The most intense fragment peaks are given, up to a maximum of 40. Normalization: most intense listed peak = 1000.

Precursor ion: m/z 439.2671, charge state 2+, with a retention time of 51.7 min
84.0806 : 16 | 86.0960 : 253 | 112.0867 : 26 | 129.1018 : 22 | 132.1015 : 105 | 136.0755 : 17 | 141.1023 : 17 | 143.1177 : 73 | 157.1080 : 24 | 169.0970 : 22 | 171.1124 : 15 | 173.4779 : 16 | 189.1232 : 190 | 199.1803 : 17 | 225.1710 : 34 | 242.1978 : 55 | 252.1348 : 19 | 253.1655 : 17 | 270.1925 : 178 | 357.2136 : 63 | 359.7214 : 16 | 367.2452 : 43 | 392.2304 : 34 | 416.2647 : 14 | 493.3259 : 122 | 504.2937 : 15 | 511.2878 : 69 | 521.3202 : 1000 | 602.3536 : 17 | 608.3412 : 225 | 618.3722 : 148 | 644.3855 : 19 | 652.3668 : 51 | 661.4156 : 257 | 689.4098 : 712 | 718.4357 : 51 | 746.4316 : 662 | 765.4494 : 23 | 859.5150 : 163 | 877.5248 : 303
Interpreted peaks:
y1 +L 132.1015
y2 +G 189.1232
y4 +PA 357.2136
y6 +PG 511.2878
y7 +P 608.3412
b2 +RL 270.1925
b3 +P 367.2452
b5 +PG 521.3202
b6 +P 618.3722
b7 +A 689.4098
b8 +G 746.4316
y2-H2O 171.1124
b2-NH3 253.1655
b5-NH3 504.2937
a2 242.1978
a5 493.3259
a7 661.4156
a8 718.4357
p 877.5248
internal PA-CO 141.1023
internal PA 169.0970
internal PPG 252.1348
Imm-L/I 86.0960
Imm-R-NH3 112.0867
Peptide candidates: {"RLPPGPAGL": "99%"}
Modifications: none
Chemical formula: C40H68N12O10
Calculated mass: 876.5181 Da
Precursor error: +1.7 ppm
Bonds covered: 6 of 8
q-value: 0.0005
Protein match: Transcription factor SOX-12 (SOX12, O15370)
Protein positions: 257-265
Species: Homo sapiens
Neutral mass: 876.520 Da
Stretches of unproven order: R1-L2, P4-G5

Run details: Sample origin: Homo sapiens. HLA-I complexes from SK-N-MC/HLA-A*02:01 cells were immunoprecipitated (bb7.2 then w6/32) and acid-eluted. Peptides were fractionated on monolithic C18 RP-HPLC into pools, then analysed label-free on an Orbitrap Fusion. Recorded for this sample: run type: fraction series; strain: SK-N-MC expressing HLA-A*02:01; material: cells; health: Ewing sarcoma; treatment: untreated; extract: HLA class I peptides (bb7.2 immunoprecipitation); fraction: 8. No protease step here; the peptides were measured undigested. Instrument: Orbitrap Fusion.